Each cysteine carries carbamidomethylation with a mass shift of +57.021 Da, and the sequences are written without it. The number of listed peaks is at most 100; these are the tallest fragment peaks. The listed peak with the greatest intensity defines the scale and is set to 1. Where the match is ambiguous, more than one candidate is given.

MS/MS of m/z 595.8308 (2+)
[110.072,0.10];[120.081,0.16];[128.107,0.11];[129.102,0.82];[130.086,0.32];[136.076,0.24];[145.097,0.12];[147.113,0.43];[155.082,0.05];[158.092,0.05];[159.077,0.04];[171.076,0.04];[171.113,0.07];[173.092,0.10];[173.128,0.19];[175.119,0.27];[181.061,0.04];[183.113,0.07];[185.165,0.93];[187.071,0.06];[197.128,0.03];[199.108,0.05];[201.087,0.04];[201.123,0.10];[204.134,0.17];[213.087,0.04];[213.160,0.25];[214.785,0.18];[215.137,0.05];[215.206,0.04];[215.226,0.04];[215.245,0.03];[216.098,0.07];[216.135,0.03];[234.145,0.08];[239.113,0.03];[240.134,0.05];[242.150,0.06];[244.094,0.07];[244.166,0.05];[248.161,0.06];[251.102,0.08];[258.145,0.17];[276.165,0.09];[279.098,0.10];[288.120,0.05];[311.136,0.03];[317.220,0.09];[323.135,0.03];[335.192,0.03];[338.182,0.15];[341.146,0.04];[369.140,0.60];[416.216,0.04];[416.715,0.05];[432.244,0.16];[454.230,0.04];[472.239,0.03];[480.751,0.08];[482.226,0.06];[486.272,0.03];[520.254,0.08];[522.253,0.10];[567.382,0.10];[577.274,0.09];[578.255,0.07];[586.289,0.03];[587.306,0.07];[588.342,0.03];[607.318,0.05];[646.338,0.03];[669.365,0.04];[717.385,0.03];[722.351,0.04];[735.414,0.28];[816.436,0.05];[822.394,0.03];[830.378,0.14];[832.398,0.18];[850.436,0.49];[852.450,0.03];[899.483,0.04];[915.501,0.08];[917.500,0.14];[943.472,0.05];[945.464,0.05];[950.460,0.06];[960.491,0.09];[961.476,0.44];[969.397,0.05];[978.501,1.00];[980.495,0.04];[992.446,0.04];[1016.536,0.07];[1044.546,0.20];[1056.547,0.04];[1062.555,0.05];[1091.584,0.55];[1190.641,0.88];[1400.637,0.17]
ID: VLQDGRVFEK
Estimated probability: 99%
Elemental formula: C53H87N15O16
Error: +1.3 ppm
Matched intensity: 48%
Cleavages seen: 7 of 9
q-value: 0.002
Source protein: Oxygen-dependent coproporphyrinogen-III oxidase, chloroplastic (LOC100832294, I1J1N0)
Organism: Brachypodium distachyon
Observed mass: 1189.647 Da
What each peak is: y8 (978.50), a2 (185.17), y1-H2O (129.10), y9 (1091.58), y7 (850.44), y8-NH3 (961.48), y1 (147.11), y1-NH3 (130.09), y6 (735.41), b2 (213.16), b9 (1044.55), y2-H2O (258.15), immonium F (120.08), y8-H2O (960.49), b8 (915.50), y8-H2O^2 (480.75), int. QD (244.09), int. QD-CO (216.10), int. LQ (242.15), y7-H2O^2 (416.72), b6 (669.37)

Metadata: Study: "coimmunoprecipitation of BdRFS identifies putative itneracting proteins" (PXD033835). Organism: Brachypodium distachyon. Experimental condition: material: leaf; health: healthy; extract: co-immunoprecipitation eluate, in-gel trypsin digest. Protease: trypsin. Which instrument? Q Exactive HF. Fragments with a clear isotope pattern were recalculated as singly charged ions.